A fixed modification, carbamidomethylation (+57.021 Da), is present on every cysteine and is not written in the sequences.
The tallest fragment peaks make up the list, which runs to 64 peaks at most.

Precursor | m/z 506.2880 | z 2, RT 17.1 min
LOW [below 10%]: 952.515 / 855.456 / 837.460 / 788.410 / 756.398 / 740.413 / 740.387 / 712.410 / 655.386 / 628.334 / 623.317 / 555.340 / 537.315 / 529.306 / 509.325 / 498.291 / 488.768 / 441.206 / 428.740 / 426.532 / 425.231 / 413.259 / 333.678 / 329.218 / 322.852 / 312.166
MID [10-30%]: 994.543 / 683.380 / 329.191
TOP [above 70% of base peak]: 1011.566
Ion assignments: {"312.166": "y3-NH3", "329.191": "y3", "333.678": "b6-NH3(2+)", "441.206": "y4-NH3", "537.315": "b5-NH3", "628.334": "y6", "655.386": "a6", "683.380": "b6", "712.410": "a7", "740.413": "b7", "756.398": "y7", "837.460": "b8", "855.456": "y8", "1011.566": "precursor"}
Rank 1: RVQGLEGPR
Probability correct: 99%
Other candidates: none close
Formula: C42H74N16O13 | Monoisotopic mass: 1010.5621 Da | Cleavages seen: 6 of 8 | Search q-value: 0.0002 | Species: Homo sapiens | Precursor neutral mass: 1010.561 Da

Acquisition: Organism(s): Homo sapiens. The sample: strain: FreeStyle 293-F; material: cells; treatment: vehicle (DMSO); time: 10 min. Peptides were generated by digestion with trypsin.